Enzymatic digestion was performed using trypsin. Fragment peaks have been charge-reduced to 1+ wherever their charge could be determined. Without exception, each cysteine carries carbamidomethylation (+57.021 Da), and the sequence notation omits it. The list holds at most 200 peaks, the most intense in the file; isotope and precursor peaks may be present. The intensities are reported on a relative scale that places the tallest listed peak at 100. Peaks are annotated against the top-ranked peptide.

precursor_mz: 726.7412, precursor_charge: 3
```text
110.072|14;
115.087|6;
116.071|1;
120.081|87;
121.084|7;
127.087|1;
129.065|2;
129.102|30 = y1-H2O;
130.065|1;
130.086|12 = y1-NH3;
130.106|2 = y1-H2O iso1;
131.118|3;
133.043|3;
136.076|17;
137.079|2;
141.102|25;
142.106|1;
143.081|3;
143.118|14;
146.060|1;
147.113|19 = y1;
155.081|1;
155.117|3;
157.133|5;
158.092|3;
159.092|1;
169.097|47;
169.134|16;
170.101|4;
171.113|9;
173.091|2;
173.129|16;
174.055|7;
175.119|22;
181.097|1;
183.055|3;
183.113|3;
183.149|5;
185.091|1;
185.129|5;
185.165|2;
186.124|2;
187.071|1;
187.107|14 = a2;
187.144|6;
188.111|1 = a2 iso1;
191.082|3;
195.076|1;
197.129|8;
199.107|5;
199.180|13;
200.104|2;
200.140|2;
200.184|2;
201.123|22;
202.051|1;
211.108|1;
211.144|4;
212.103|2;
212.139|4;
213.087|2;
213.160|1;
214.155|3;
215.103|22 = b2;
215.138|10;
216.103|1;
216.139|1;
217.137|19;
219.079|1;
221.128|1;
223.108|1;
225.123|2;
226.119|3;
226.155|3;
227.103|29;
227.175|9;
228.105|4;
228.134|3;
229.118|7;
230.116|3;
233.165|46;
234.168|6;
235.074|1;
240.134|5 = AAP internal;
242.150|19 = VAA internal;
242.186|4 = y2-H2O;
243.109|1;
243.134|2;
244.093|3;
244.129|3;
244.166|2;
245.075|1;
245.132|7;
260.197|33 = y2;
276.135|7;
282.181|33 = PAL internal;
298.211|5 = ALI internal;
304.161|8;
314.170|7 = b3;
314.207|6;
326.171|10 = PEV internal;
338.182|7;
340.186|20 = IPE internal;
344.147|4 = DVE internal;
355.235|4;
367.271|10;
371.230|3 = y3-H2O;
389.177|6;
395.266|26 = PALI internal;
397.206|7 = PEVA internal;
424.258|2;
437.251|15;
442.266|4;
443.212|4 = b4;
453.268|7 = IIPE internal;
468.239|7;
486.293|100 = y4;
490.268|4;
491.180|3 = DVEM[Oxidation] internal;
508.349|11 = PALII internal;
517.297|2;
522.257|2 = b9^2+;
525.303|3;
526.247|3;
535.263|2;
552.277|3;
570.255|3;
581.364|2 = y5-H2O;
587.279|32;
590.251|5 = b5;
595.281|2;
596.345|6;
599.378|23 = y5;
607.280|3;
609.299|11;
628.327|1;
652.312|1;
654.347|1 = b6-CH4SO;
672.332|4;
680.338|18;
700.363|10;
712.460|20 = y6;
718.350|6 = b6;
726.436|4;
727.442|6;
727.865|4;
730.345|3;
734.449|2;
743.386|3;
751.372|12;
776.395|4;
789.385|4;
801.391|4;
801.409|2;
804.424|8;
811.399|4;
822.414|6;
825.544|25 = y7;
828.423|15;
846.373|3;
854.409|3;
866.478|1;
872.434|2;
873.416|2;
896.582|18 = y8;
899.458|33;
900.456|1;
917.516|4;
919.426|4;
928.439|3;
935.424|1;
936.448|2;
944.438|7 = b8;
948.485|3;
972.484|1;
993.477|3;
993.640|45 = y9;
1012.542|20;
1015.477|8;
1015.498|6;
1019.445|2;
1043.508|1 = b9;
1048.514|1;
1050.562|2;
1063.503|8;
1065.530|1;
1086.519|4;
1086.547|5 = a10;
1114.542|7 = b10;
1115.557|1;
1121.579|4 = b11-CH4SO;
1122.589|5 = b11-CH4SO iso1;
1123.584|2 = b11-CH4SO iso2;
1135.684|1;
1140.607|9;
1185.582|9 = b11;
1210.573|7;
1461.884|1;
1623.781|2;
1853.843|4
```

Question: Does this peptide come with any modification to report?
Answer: Yes, the peptide bears oxidation on M5.

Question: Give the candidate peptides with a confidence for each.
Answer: VDVEM[Oxidation]KPEVAAPALIIPEIK
Match confidence: confident, 98%